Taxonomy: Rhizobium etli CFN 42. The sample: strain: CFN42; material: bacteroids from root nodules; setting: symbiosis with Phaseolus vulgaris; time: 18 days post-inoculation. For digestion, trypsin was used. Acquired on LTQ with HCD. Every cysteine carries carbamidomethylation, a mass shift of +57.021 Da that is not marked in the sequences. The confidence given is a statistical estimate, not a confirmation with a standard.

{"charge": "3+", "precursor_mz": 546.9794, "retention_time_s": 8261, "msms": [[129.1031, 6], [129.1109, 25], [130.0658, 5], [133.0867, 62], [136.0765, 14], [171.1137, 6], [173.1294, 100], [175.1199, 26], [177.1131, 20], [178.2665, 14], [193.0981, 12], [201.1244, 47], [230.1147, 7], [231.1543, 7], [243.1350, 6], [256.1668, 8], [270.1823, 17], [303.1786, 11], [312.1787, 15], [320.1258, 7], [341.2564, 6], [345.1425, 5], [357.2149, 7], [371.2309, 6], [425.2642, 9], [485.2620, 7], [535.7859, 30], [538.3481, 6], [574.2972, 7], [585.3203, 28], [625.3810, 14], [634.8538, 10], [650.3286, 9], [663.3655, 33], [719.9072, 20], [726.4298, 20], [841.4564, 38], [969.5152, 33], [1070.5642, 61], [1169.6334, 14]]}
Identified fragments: [(175.12, "y1 +R"), (312.18, "y2 +H"), (425.26, "y3 +L"), (538.35, "y4 +L"), (625.38, "y5 +S"), (726.43, "y6 +T"), (841.46, "y7 +D"), (969.52, "y8 +Q"), (485.26, "y8^2+"), (1070.56, "y9 +T"), (535.79, "y9^2+"), (1169.63, "y10 +V"), (585.32, "y10^2+"), (634.85, "y11^2+ +V"), (663.37, "y12^2+ +G"), (719.91, "y13^2+ +I"), (201.12, "b2 +SL"), (371.23, "b4 +IG"), (173.13, "a2"), (171.11, "internal IG"), (230.11, "internal TQ"), (256.17, "internal GVV"), (270.18, "internal IGV"), (345.14, "internal TQD"), (357.21, "internal GVVT")]
Best candidate: SLIGVVTQDTSLLHR (0.99)
Mods: none
Monoisotopic mass: 1637.9101 Da
Intensity explained: 73%
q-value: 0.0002
Measured neutral mass: 1637.916 Da
Residues whose order the peaks leave open: S1-L2